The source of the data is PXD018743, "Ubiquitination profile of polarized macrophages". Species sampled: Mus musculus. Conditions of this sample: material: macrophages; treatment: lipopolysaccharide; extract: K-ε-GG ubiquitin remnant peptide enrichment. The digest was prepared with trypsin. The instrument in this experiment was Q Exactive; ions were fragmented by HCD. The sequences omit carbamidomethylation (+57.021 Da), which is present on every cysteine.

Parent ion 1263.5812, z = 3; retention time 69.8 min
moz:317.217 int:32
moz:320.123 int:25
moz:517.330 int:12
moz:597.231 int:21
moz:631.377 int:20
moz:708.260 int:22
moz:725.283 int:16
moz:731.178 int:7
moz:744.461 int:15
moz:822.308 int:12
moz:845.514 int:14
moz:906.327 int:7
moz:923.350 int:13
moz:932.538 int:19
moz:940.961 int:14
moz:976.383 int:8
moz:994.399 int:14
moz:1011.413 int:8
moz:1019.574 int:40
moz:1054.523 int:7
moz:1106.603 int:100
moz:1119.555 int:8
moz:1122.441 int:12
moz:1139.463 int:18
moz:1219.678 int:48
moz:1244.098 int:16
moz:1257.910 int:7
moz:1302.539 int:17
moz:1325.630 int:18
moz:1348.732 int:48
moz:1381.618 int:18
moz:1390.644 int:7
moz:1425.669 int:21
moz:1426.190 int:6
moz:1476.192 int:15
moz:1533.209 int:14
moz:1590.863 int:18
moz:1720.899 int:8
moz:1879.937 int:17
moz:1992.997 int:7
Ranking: {"FGDYNQNTAQYSYEDLCEK[+114.0429]ELSSSTLNSIVAK": "almost certain"}
PTMs: a diglycine remnant of ubiquitin on K19; Formula: C162H246N42O61S; Theoretical neutral mass: 3787.7159 Da; Explained intensity: 82%; Backbone bonds with an ion: 20 of 31; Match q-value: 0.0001; From protein: E3 ubiquitin-protein ligase MYLIP (Mylip, Q8BM54); Location: 128-159; Order not shown by the fragments: F1-D3, Y4-N5, N7-A9, S12-E14, C17-E18, S28-I29, V30-K32
Interpreted peaks:
y3 317.22
b3 320.12
y5 517.33
b5 597.23
y6 631.38
b6-NH3 708.26
b6 725.28
y7 744.46
b7-NH3 822.31
y8 845.51
b8-NH3 923.35
y9 932.54
b9-NH3 994.40
b9 1011.41
y10 1019.57
y18++ 1054.52
y11 1106.60
b10-NH3 1122.44
b10 1139.46
y12 1219.68
y21++ 1244.10
p-NH3+++ 1257.91
b11 1302.54
y22++ 1325.63
y13 1348.73
y14 1590.86
y16 1879.94
y17 1993.00